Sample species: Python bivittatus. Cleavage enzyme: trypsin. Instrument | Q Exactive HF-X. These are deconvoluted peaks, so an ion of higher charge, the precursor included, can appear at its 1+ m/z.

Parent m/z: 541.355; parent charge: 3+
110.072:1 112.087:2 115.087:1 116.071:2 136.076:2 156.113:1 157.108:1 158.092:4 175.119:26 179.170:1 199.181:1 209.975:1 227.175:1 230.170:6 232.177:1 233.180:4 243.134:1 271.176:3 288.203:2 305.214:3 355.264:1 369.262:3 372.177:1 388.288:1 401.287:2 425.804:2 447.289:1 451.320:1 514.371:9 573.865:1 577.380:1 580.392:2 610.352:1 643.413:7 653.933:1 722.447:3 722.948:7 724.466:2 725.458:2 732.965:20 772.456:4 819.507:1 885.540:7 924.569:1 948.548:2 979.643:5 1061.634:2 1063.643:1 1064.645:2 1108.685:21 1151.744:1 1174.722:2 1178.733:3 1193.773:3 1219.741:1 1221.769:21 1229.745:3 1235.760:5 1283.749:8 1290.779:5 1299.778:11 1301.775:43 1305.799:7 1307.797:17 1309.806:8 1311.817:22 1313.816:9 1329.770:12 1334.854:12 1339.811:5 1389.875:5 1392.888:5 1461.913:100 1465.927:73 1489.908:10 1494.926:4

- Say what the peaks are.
  112.087  Imm-R-NH3
157.108  y1-H2O
158.092  y1-NH3
175.119  y1
271.176  y2-NH3
288.203  y2
305.214  tag ion
369.262  b1++
372.177  internal-LEE
401.287  y3
425.804  b2++
514.371  y4
643.413  y5
724.466  b7++
772.456  y6
885.540  y7
979.643  b3
1108.685  b4
1193.773  a5
1221.769  b5
1334.854  b6

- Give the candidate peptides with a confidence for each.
  (tmtpro)-K(tmtpro)LEELLLR (almost certain)